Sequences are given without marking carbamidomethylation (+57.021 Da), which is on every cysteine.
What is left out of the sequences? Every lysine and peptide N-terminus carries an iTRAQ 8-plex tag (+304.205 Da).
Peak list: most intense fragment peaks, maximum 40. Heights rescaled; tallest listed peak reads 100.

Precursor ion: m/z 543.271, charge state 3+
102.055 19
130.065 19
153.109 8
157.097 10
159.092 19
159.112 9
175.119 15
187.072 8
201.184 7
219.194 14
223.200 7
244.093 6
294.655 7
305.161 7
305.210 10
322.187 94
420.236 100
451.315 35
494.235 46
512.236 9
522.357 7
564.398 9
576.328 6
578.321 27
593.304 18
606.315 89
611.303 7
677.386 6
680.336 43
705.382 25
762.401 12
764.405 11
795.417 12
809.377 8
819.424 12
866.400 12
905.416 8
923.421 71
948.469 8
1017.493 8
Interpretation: DWVGGESVGDFR
Certainty: 0.99
Modified residues: only the fixed ones | Formula: C65[13C]7H106N19[15N]O23 | Theoretical neutral mass: 1626.7945 Da | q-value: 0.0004 | Protein: Protein fucoxanthin chlorophyll a/c protein (PTTT1_LOCUS16897, A0A8J9S4P9) | Location: 138-149 | Measured neutral mass: 1626.791 Da | Order not shown by the fragments: G9-D10
Fragment ions:
175.12 → y1 +R
322.19 → y2 +F
494.24 → y4 +GD
593.30 → y5 +V
680.34 → y6 +S
809.38 → y7 +E
866.40 → y8 +G
923.42 → y9 +G
420.24 → b1 +D
606.32 → b2 +W
705.38 → b3 +V
762.40 → b4 +G
819.42 → b5 +G
948.47 → b6 +E
305.16 → y2-NH3
905.42 → y9-H2O
1017.49 → b7-H2O
578.32 → a2
677.39 → a3
157.10 → int VG
187.07 → int GE
244.09 → int GGE
102.06 → E immonium
159.09 → W immonium
305.21 → whole tag

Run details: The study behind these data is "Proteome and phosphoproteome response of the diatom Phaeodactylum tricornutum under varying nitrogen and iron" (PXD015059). The sample was sourced from Phaeodactylum tricornutum. Recorded for this sample: material: cells. Proteins were proteolysed with trypsin. Analysis was carried out on LTQ Orbitrap Velos.